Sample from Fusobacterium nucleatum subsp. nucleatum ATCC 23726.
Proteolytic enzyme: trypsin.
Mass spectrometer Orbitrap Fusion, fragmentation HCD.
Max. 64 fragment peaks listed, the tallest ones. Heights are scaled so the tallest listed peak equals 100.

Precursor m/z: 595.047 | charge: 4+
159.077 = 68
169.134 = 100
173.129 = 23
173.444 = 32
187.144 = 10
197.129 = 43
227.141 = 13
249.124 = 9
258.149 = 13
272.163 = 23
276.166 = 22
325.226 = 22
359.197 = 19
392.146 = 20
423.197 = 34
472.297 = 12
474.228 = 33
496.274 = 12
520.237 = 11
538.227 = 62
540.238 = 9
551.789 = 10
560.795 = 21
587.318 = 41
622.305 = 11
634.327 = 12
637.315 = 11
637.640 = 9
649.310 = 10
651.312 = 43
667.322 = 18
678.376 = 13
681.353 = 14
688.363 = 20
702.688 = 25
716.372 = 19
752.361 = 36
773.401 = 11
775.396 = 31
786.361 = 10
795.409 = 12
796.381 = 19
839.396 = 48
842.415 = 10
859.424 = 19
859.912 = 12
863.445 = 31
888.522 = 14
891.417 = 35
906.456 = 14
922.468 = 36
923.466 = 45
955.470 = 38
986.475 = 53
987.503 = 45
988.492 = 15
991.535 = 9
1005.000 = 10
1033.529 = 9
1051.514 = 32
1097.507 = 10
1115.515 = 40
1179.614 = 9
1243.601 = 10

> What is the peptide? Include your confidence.
TGLPVKFDEFKEFSTLDM[+15.9949]EK (0.99)

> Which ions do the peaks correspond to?
423.197  y_3 +M[+15.9949]EK
538.227  y_4 +D
651.312  y_5 +L
752.361  y_6 +T
839.396  y_7 +S
986.475  y_8 +F
1115.515  y_9 +E
1243.601  y_10 +K
622.305  y_10++
891.417  y_14++
955.470  y_15++ +K
637.315  y_15+++
1005.000  y_16++ +V
702.688  y_17+++ +P
159.077  b_2 +TG
272.163  b_3 +L
1051.514  b_18++
258.149  y_2-H2O
359.197  y_3-CH4SO
474.228  y_4-CH4SO
688.363  y_6-CH4SO
775.396  y_7-CH4SO
922.468  y_8-CH4SO
1097.507  y_9-H2O
1179.614  y_10-CH4SO
923.466  y_15-CH4SO++
325.226  int PVK
472.297  int PVKF
716.372  int PVKFDE

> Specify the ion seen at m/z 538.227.
The peak at m/z 538.227 is assigned to y_4, which represents the last 4 residues (DMEK), charge 1+.

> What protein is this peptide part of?
Oxidoreductase, NAD-binding domain protein (wlbA, D5RFG6), residues 340 to 359.

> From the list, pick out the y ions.
y3, y4, y5, y6, y7, y8, y9, y10, y14, y15, y16 and y17.

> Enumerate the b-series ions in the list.
b2, b3 and b18.